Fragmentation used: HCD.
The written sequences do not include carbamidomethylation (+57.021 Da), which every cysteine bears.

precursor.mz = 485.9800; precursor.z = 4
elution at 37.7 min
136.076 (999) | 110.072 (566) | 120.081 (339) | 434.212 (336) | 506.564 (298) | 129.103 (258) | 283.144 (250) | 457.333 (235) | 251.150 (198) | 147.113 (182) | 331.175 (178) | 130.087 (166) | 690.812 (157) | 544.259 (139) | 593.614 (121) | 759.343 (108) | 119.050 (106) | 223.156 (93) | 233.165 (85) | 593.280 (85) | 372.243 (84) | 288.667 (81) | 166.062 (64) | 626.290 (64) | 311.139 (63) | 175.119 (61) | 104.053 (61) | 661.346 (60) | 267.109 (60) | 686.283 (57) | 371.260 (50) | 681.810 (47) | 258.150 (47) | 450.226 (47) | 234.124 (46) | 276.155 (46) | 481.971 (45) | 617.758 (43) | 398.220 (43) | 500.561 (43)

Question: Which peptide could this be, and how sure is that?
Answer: YFLHQ(+0.98)SHEEREHAEK
Match confidence: 0.90
Lower-ranked matches: YFLHQSHEEREHAEK picked at isotope +1 (0.10)

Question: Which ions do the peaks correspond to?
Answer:
110.072,imm H
120.081,imm F
129.103,y1-H2O
130.087,y1-NH3
136.076,imm Y
147.113,y1
223.156,int(LH-CO)
251.150,int(LH)
267.109,int(HQ(+0.98))
276.155,y2
283.144,a2
311.139,b2
398.220,int(FLH)
506.564,y12+++
544.259,y13+++
593.280,y14+++
593.614,y14+++ isotope
626.290,y10++
681.810,y11-H2O++
690.812,y11++
759.343,y12++